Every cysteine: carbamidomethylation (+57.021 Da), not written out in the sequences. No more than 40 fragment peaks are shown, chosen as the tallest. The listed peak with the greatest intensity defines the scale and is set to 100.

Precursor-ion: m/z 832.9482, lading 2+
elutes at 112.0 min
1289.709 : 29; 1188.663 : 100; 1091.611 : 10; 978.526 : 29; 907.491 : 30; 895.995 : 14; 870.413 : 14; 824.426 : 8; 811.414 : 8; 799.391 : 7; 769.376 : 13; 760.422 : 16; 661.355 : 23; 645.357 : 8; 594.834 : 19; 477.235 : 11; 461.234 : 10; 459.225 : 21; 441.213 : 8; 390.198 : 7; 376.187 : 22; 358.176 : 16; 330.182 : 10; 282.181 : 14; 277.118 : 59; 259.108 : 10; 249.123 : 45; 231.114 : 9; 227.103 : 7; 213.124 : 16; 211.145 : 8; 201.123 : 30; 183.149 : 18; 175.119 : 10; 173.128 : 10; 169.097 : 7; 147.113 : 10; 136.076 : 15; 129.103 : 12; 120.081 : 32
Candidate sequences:
  EFVTPLAFVSLANEK [99%]
Elemental formula: C78H121N17O23 | Monoisotopic mass: 1663.8821 Da | Mass error: -0.2 ppm | Explained intensity: 80% | Bond coverage: 11 of 14 | Source protein: Coenzyme A biosynthesis bifunctional protein CoaBC (coaBC, A0A3G8M3H4) | Measured neutral mass: 1663.882 Da
Peak annotations:
1289.709 : 29 = y(12); 1188.663 : 100 = y(11); 1091.611 : 10 = y(10); 978.526 : 29 = y(9); 907.491 : 30 = y(8); 895.995 : 14 = n/a; 870.413 : 14 = n/a; 824.426 : 8 = n/a; 811.414 : 8 = n/a; 799.391 : 7 = n/a; 769.376 : 13 = n/a; 760.422 : 16 = y(7); 661.355 : 23 = y(6); 645.357 : 8 = y(12)^2+; 594.834 : 19 = y(11)^2+; 477.235 : 11 = b(4); 461.234 : 10 = y(4); 459.225 : 21 = b(4)-18; 441.213 : 8 = n/a; 390.198 : 7 = y(3); 376.187 : 22 = b(3); 358.176 : 16 = b(3)-18; 330.182 : 10 = n/a; 282.181 : 14 = int. PLA; 277.118 : 59 = b(2); 259.108 : 10 = b(2)-18; 249.123 : 45 = a(2); 231.114 : 9 = n/a; 227.103 : 7 = n/a; 213.124 : 16 = n/a; 211.145 : 8 = int. PL; 201.123 : 30 = int. VT; 183.149 : 18 = int. PL-28; 175.119 : 10 = n/a; 173.128 : 10 = int. VT-28; 169.097 : 7 = n/a; 147.113 : 10 = y(1); 136.076 : 15 = n/a; 129.103 : 12 = y(1)-18; 120.081 : 32 = imm F

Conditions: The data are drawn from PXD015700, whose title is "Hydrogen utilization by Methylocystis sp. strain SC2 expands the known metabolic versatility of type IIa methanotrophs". organism=Methylocystis hydrogenophila. Experimental condition: strain: SC2; material: cells. Digest: trypsin. The mass spectrometer was Q Exactive.